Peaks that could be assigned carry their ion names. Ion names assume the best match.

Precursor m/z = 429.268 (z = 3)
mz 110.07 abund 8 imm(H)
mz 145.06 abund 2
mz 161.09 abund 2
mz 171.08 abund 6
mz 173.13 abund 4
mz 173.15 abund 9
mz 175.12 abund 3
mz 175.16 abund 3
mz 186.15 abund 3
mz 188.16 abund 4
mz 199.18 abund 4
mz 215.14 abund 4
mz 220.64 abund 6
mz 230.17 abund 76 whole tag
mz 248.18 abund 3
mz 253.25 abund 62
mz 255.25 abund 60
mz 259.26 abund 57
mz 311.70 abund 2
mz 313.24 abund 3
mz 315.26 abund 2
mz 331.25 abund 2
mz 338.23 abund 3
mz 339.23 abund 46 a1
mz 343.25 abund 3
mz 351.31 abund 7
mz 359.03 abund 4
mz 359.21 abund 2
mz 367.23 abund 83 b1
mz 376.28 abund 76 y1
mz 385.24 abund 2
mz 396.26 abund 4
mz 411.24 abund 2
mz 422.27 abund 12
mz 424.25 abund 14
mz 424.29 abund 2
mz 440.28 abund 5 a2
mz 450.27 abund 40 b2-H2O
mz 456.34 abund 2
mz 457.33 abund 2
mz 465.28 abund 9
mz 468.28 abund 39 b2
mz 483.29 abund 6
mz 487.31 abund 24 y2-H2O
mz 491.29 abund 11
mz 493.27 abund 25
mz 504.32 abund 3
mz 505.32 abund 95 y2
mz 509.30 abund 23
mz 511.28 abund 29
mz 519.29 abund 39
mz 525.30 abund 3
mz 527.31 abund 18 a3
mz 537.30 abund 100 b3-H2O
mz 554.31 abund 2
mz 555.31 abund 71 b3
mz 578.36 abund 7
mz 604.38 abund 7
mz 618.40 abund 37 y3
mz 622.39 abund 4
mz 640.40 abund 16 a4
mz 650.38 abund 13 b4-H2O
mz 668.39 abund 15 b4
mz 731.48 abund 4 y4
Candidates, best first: {"[+229.1629]-HTSLLEK[+229.1629]": "99%"}
Molecular formula: C52[13C]8H102N12[15N]2O16
Intensity explained: 62%
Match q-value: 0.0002
Neutral mass: 1284.782 Da
Order taken from the database: none

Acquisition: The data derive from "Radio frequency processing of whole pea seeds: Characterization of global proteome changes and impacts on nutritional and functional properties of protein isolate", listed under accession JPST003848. The sample under study is from Lathyrus oleraceus subsp. oleraceus. Protein digestion was performed with trypsin. The experiment used Q Exactive as its mass spectrometer.